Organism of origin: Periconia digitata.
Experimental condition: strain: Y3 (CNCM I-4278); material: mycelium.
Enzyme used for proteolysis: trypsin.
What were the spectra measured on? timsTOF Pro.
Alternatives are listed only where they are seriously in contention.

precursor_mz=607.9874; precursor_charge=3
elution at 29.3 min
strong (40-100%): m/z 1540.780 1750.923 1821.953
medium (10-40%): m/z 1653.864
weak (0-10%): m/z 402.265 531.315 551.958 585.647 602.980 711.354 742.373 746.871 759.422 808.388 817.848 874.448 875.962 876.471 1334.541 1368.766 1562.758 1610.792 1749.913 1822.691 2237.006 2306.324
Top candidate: APIGDRPQLDEVEAALK
Confidence: 99%
PTMs: none | Molecular formula: C79H132N22O27 | Precursor error: -12.5 ppm | Share of listed intensity explained: 92% | Cleavages seen: 10 of 16 | Protein's organism: Periconia digitata | Measured neutral mass: 1820.940 Da | Order taken from the database: R6-L9, E11-V12, L16-K17
Peaks accounted for: 402.265 is y4, 531.315 is y5, 759.422 is y7, 874.448 is y8, 1368.766 is y12, 742.373 is y13++, 1540.780 is y14, 1653.864 is y15, 551.958 is y15+++, 1750.923 is y16, 875.962 is y16++, 1562.758 is b15, 1821.953 is precursor, 876.471 is y16++ iso1